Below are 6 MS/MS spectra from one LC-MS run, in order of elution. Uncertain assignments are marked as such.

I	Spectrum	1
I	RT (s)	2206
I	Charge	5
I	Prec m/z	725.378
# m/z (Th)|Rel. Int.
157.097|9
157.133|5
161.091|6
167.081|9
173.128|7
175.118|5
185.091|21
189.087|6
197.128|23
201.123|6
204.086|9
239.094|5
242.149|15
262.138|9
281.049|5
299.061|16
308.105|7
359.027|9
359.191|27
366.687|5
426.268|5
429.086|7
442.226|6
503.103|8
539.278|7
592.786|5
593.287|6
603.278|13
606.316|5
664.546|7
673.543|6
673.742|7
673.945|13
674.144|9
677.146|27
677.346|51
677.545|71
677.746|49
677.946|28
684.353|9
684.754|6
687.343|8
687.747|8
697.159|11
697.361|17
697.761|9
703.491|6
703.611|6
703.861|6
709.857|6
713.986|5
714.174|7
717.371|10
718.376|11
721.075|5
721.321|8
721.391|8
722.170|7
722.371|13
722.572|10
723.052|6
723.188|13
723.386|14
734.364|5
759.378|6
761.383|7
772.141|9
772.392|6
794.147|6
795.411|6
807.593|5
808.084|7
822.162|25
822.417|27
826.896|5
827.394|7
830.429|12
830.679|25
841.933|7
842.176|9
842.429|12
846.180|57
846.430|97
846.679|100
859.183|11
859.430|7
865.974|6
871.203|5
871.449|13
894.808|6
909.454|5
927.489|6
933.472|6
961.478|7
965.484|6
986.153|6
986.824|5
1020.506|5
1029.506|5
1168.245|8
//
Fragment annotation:
242.149 b3
262.138 y2
359.191 y3
442.226 y4-64
539.278 y5-64
592.786 y11^2+
593.287 y11^2+ iso1
603.278 y5
677.146 y31^5+
677.346 y31^5+ iso1
677.545 y31^5+ iso2
677.746 y31^5+ iso3
684.353 y19^3+
687.343 b13^2+
759.378 y7
761.383 y14^2+
826.896 y15^2+
827.394 y15^2+ iso1
830.429 b16^2+
871.449 b17-17^2+
986.153 y27^3+
Ranked matches:
* AAVPSIKFC[+57.0215]LDNGAKSVVLMSHLGRPDGVPM[+15.9949]PDK | 90%

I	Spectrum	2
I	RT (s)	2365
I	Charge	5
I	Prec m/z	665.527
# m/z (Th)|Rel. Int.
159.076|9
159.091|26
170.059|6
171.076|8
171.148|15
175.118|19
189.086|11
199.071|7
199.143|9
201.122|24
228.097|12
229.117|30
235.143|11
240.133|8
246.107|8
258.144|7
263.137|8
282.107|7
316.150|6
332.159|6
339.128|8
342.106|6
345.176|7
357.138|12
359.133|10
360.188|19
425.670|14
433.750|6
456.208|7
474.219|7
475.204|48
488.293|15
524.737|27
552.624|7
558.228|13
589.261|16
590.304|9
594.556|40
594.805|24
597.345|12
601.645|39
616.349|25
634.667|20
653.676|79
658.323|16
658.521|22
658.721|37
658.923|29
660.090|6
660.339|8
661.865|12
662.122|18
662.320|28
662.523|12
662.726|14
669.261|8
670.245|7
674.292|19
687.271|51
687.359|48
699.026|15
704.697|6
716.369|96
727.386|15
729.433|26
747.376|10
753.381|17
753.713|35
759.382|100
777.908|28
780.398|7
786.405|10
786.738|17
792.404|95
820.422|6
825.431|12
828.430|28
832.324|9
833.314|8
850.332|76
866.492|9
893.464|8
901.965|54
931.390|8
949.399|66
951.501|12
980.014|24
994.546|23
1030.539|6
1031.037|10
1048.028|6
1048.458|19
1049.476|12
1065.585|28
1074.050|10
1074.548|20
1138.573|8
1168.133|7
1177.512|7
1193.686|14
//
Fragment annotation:
159.076 internal-TG
159.091 Imm-W
171.076 internal-ST-18
171.148 internal-VV-28
175.118 y1
189.086 internal-ST
199.143 internal-VV
201.122 internal-VE-28
228.097 internal-STG-18
229.117 internal-VE
235.143 internal-YV-28
240.133 internal-EK-18
246.107 internal-STG
258.144 internal-EK
263.137 internal-YV
316.150 internal-VES
345.176 internal-STGV
359.133 b3
433.750 y8^2+
488.293 y5
552.624 y16^3+
558.228 b6
597.345 y12^2+
601.645 y17^3+
616.349 y6
634.667 y18^3+
653.676 y19^3+
661.865 y13^2+
662.122 parent-17^5+
662.320 parent-17^5+ iso1
662.523 parent-17^5+ iso2
662.726 parent-17^5+ iso3
669.261 b7-18
687.271 b7
687.359 y20^3+
716.369 y21^3+
727.386 y14^2+
729.433 y7
759.382 y22^3+
777.908 y15^2+
792.404 y23^3+
825.431 y24^3+
828.430 y16^2+
832.324 b8-18
850.332 b8
866.492 y8
901.965 y17^2+
931.390 b9-18
949.399 b9
951.501 y18^2+
980.014 y19^2+
994.546 y10
1030.539 y20^2+
1031.037 y20^2+ iso1
1065.585 y11
1074.050 y21^2+
1074.548 y21^2+ iso1
1138.573 y22^2+
1177.512 b11
1193.686 y12
Ranked matches:
* WGDAGAEYVVESTGVFTTMEKAGAHLQGGAKR | 99%

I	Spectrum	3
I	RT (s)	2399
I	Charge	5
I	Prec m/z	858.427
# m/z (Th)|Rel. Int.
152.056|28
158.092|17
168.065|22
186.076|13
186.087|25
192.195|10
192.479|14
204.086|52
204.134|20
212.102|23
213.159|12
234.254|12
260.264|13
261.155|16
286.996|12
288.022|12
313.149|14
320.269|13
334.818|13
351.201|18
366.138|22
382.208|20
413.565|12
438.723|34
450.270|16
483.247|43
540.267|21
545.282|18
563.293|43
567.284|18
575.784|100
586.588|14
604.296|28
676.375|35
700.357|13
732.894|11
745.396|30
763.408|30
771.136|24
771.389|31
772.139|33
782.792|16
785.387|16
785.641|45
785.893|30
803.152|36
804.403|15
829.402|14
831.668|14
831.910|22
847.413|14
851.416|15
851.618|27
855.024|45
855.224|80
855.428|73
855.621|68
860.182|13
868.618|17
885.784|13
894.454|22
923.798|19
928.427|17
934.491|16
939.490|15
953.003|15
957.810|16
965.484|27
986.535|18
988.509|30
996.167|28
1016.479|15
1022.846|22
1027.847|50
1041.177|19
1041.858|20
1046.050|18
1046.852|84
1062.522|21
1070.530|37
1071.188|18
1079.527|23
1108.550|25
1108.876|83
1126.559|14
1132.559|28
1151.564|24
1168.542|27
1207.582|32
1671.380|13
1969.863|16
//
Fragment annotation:
158.092 internal-AN-28
186.087 internal-AN
204.134 y2
212.102 internal-PN
313.149 internal-PNT
351.201 y3
382.208 b8^2+
438.723 b9-18^2+
450.270 y4
483.247 b10^2+
540.267 b11^2+
545.282 b6-18
563.293 b6
575.784 b12^2+
604.296 b13^2+
676.375 b7
745.396 b8-18
763.408 b8
855.024 parent-17^5+
855.224 parent-17^5+ iso1
855.428 parent-17^5+ iso2
885.784 y23^3+
894.454 b9
923.798 y24^3+
965.484 b10
986.535 y9
988.509 y17^2+
1027.847 y27^3+
1046.852 y28^3+
1070.530 y29^3+
1079.527 b11
1108.550 y30^3+
1108.876 y30^3+ iso1
1132.559 b12-18
1207.582 b13
Ranked matches:
* HTGPGILSMANAGPNTNGSQFFIC[+57.0215]TAKTEWLDGKHVVFGK | 90%

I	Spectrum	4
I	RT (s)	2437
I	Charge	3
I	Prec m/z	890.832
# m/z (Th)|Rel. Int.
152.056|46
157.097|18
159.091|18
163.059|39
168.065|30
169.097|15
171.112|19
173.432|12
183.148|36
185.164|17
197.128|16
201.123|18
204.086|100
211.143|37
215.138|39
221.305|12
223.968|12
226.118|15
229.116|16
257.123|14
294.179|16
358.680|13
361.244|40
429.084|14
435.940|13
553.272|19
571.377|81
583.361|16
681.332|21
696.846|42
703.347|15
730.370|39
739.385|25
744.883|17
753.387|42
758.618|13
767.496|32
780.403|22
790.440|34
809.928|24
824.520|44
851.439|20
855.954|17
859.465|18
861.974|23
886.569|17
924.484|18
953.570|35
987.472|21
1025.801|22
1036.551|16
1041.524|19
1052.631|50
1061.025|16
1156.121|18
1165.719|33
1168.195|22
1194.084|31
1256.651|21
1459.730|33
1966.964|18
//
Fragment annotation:
294.179 internal-PVP
361.244 y3
553.272 b5
571.377 y5
583.361 y11^2+
681.332 b6
696.846 b14^2+
744.883 b15-17^2+
753.387 b15^2+
767.496 y7
780.403 b7
809.928 b16^2+
824.520 y8
851.439 b8
859.465 b17^2+
953.570 y9
1052.631 y10
1165.719 y11
Ranked matches:
* STHNLQVAALDANGIIVEGPVPITIK | 90%

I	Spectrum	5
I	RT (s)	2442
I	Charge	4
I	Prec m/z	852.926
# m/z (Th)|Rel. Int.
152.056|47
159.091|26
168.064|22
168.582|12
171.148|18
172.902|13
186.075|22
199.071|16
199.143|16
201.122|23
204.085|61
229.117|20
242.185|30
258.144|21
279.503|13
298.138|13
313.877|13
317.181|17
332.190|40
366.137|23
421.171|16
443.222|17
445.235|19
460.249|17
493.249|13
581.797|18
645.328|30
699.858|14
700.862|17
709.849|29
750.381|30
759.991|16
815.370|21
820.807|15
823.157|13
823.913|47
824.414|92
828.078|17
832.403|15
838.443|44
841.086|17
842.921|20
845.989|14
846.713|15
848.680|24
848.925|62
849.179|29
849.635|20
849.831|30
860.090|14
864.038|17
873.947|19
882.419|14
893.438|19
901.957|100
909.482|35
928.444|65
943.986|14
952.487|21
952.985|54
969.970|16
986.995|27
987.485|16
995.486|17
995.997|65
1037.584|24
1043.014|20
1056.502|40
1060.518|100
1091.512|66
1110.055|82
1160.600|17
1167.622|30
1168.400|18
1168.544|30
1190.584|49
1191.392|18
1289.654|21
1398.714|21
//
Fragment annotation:
159.091 Imm-W
171.148 internal-VV-28
199.143 internal-VV
201.122 y2-17
229.117 internal-VE
242.185 b2
258.144 y3-17
332.190 y4
421.171 internal-GAEY
443.222 y5-17
460.249 y5
645.328 b12^2+
699.858 y14^2+
709.849 b13^2+
750.381 y15^2+
823.913 y16^2+
824.414 y16^2+ iso1
832.403 b16^2+
838.443 y9
848.680 parent-17^4+
848.925 parent-17^4+ iso1
849.179 parent-17^4+ iso2
893.438 y18-17^2+
901.957 y18^2+
909.482 y10
928.444 b9
943.986 y19-17^2+
952.487 y19^2+
986.995 y20-18^2+
987.485 y20-17^2+
995.997 y20^2+
1037.584 y11
1056.502 b20^2+
1060.518 y21^2+
1091.512 b10
1110.055 y22^2+
1190.584 b11
1289.654 b12
1398.714 y14
Ranked matches:
* IKWGDAGAEYVVESTGVFTTMEKAGAHLQGGAK | 99%

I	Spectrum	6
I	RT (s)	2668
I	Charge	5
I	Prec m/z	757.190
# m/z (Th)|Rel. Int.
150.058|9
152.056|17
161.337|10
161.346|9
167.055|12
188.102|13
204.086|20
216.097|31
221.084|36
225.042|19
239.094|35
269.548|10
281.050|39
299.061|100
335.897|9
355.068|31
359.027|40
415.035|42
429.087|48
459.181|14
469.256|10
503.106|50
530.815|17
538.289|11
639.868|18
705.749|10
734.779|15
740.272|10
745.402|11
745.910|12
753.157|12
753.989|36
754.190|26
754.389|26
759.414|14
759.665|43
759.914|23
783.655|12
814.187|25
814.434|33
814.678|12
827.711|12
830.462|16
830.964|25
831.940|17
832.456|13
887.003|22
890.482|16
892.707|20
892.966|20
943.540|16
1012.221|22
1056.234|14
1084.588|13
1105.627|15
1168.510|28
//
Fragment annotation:
188.102 a2
216.097 b2
459.181 b4
530.815 y9^2+
745.402 y13^2+
745.910 y13^2+ iso1
830.462 y15^2+
830.964 y15^2+ iso1
887.003 y16^2+
943.540 y17^2+
1012.221 y28^3+
Ranked matches:
* NTDQASMPDNTAAQKVSHLLGINVTDFTRGILTPR | 60%

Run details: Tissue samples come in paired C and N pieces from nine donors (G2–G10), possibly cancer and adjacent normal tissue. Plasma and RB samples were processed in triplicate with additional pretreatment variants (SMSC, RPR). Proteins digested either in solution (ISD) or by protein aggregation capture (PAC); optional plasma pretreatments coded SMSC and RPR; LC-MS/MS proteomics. The protease here was trypsin. The experiment used HCD for fragmentation.